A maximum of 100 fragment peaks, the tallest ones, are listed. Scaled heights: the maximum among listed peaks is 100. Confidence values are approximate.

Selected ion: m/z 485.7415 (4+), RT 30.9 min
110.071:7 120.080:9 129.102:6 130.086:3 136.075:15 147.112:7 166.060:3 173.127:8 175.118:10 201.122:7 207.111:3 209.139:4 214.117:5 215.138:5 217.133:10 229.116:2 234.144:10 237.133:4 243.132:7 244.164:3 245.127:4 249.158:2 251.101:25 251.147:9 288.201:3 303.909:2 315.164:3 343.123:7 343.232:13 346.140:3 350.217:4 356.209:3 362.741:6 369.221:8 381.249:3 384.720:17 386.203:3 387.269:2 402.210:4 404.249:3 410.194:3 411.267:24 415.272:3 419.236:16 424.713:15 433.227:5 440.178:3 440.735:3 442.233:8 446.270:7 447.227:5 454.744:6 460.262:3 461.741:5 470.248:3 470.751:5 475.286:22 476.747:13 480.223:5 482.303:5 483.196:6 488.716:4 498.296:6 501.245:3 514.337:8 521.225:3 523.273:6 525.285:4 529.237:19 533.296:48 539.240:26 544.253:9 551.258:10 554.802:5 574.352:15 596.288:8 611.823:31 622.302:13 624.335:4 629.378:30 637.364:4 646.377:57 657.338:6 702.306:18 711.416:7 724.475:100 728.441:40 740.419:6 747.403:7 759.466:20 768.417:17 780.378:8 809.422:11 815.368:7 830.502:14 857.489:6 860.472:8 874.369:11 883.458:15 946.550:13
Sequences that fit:
1) DYIHVMDLANGHVAAVSK: high, 99%
PTMs: none
Calculated mass: 1938.9622 Da
Mass error: -13.0 ppm
Bonds covered: 9 of 17
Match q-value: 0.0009
Order taken from the database: D1-H4, V5-D7, L8-N10, A15-V16
Fragment annotation:
- Imm-H, 110.071
- y1-H2O, 129.102
- y1-NH3, 130.086
- Imm-Y, 136.075
- y1, 147.112
- y2, 234.144
- a2, 251.101
- y7(2+), 356.209
- y8(2+), 384.720
- y4, 404.249
- y9-NH3(2+), 433.227
- y5, 475.286
- a4, 501.245
- y11-NH3(2+), 525.285
- b4, 529.237
- y6, 574.352
- y7, 711.416
- b7, 874.369

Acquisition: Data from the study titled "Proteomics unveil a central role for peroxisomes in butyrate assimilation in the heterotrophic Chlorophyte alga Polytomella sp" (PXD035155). The origin of the sample is Polytomella sp. SAG 198.80. Recorded for this sample: strain: SAG 198.80; material: cells; medium: HAP medium with acetate (1 gC/L); time: exponential growth phase. Cleaved with trypsin. Acquired on Q Exactive HF.